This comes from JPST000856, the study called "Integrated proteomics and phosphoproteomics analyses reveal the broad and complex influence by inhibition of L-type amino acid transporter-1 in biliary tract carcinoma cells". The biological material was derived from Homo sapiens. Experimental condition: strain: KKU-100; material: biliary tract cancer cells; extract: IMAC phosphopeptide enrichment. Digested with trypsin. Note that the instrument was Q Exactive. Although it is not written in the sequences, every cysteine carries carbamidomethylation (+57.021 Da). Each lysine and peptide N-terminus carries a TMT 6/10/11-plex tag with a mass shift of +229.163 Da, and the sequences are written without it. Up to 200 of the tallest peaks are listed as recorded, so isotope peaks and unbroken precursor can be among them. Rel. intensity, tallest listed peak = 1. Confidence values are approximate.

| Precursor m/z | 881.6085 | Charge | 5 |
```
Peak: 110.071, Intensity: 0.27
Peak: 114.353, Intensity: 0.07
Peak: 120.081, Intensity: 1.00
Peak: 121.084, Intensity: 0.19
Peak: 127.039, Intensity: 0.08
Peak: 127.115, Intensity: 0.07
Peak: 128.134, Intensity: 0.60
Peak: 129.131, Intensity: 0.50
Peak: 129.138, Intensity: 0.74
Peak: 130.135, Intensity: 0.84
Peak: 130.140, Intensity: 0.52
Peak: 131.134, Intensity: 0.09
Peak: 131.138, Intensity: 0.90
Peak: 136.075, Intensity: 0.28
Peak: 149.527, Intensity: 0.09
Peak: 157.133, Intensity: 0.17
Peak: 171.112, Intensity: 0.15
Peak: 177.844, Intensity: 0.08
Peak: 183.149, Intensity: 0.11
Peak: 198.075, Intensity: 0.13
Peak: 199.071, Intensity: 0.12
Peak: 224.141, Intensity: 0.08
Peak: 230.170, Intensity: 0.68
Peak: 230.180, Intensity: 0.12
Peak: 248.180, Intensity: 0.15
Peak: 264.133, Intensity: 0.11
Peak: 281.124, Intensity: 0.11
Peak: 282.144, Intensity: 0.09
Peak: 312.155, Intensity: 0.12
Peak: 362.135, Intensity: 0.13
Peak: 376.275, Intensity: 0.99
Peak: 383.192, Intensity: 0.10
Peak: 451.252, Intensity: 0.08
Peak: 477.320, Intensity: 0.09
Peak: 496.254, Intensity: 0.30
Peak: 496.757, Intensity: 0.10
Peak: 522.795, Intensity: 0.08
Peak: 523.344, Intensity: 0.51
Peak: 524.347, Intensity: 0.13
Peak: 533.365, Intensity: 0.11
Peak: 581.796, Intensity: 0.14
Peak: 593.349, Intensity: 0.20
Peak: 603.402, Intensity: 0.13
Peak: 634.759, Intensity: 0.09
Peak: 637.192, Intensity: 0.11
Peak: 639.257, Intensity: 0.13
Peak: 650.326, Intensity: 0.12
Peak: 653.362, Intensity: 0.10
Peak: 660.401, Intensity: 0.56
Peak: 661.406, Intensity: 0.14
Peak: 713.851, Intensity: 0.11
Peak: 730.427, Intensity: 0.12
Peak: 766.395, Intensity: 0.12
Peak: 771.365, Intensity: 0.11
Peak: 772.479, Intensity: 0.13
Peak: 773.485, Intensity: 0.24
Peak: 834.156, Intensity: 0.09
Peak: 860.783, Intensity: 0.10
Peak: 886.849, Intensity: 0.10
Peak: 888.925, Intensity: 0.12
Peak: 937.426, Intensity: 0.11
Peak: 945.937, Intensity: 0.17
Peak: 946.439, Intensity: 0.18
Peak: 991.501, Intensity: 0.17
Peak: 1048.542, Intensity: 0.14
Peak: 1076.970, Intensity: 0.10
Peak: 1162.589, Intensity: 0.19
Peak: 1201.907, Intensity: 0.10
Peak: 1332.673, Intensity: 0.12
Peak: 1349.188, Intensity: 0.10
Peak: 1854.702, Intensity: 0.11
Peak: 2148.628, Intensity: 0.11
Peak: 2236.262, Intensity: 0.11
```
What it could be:
- RGRS[Phospho]PQPPAEEDEDDFDDTLVAIDTYNCDLHFK [90%]
Mods: phosphorylation on S4 | Chemical formula: C181[13C]8H286N47[15N]2O68PS | Mass error: -0.8 ppm | Share of listed intensity explained: 71% | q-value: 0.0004 | Protein match: Heterogeneous nuclear ribonucleoprotein U-like protein 1 (HNRNPUL1, Q9BUJ2) | Residues: 191-223 | Protein's organism: Homo sapiens | Observed mass: 4403.006 Da
Peaks accounted for:
immonium H	110.071
immonium F	120.081
immonium F M+1	121.084
reporter	128.134
reporter	129.131
reporter	129.138
reporter	130.135
reporter	130.140
reporter	131.134
reporter	131.138
immonium Y	136.075
internal VA	171.112
cleaved tag	230.170
y1	376.275
b6++	496.254
b6++ M+1	496.757
y2	523.344
y2 M+1	524.347
y7++	581.796
internal PPAEED	639.257
y3	660.401
y3 M+1	661.406
y9++	713.851
b4	766.395
y10++	771.365
y4	773.485
b15-H3PO4++	945.937
b15-H3PO4++ M+1	946.439
b6	991.501
y6	1048.542
y7	1162.589